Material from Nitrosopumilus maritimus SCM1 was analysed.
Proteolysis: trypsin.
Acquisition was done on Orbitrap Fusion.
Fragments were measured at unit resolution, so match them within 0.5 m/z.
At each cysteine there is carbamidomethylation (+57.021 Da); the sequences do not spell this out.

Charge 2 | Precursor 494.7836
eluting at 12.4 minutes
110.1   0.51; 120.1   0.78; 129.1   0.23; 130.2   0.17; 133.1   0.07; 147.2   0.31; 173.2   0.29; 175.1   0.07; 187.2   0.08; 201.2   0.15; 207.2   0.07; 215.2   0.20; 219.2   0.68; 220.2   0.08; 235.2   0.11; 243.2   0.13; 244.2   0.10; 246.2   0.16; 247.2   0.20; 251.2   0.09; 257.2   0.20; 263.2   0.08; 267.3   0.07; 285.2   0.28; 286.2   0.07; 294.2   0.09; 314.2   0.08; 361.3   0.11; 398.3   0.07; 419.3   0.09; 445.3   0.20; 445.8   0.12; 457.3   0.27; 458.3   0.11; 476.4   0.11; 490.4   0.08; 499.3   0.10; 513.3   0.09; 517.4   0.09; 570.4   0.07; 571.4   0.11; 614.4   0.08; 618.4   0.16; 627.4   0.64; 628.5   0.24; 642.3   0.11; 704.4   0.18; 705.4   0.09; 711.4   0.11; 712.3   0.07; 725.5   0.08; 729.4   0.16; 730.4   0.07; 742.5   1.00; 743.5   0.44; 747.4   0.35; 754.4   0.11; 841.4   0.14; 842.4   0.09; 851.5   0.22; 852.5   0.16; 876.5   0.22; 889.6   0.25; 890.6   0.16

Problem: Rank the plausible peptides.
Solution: VFDGLGRPK (prob. 99%)

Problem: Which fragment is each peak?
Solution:
147.2,y1
244.2,y2
457.3,y4
570.4,y5
627.4,y6
314.2,y6++
742.5,y7
889.6,y8
445.3,y8++
247.2,b2
419.3,b4
129.1,y1-H2O
725.5,y7-NH3
571.4,b6-H2O
219.2,a2
120.1,imm F
458.3,y4 isotope
628.5,y6 isotope
743.5,y7 isotope
890.6,y8 isotope

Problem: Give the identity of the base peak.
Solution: The identity of the m/z 742.5 peak is y7: the last 7 residues (DGLGRPK), charge 1+.

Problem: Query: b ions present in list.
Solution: b2 and b4.

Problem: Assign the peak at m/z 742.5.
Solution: m/z 742.5 is identified as y7, representing the last 7 residues (DGLGRPK), charge 1+.

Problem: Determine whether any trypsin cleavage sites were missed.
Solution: It has none.